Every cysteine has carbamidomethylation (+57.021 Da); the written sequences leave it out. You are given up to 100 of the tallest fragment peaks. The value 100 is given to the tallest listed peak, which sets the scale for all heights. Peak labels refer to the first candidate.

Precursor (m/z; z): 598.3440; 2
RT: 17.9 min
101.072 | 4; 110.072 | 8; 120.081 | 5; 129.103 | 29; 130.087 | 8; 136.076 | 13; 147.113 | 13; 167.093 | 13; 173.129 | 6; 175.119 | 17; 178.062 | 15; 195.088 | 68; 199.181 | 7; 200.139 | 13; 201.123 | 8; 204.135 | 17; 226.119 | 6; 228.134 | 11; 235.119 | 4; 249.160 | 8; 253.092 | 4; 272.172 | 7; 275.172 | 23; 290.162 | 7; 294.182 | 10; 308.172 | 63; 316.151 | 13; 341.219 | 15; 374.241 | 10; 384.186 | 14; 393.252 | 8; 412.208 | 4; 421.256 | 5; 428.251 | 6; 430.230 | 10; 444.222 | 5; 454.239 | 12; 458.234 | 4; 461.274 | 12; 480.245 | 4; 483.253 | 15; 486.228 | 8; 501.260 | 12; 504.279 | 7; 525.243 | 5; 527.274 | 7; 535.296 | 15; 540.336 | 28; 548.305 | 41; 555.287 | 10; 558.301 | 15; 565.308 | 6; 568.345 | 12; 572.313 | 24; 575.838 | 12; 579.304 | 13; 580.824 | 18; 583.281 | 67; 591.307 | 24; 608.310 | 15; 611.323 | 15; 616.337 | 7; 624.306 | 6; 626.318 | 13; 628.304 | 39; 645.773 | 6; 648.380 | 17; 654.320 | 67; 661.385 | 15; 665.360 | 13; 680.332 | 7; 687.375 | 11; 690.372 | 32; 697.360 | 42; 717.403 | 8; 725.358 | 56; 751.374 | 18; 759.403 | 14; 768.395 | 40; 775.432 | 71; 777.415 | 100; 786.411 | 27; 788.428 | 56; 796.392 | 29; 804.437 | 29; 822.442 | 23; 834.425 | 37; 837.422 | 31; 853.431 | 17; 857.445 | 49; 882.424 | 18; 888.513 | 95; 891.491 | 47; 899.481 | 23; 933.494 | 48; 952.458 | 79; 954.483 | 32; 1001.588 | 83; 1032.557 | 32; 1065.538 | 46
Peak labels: 147.113 (y1 +K); 204.135 (y2 +G); 275.172 (y3 +A); 374.241 (y4 +V); 461.274 (y5 +S); 548.305 (y6 +S); 661.385 (y7 +I); 775.432 (y8 +N); 888.513 (y9 +I); 195.088 (b2 +GH); 308.172 (b3 +L); 421.256 (b4 +I); 535.296 (b5 +N); 648.380 (b6 +I); 822.442 (b8 +SS); 129.103 (y1-H2O); 130.087 (y1-NH3); 290.162 (b3-H2O); 717.403 (b7-H2O); 804.437 (b8-H2O); 1032.557 (b11-NH3); 167.093 (a2); 228.134 (internal-VAG); 341.219 (internal-LIN); 428.251 (internal-INIS); 110.072 (immonium H)
Putative peptide: GHLINISSVAGK (confidence 99%)
Elemental formula: C52H90N16O16
Precursor mass error: +1.1 ppm
Intensity explained: 29%
Bond coverage: 10 of 11
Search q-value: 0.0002
Precursor neutral mass: 1194.673 Da

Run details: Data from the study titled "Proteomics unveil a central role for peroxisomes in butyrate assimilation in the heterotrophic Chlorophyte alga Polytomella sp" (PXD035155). The sample was prepared from Polytomella sp. SAG 198.80. Sample details: strain: SAG 198.80; material: cells; medium: HAP medium with acetate (1 gC/L); time: exponential growth phase. The protease used was trypsin. Measured on Q Exactive HF.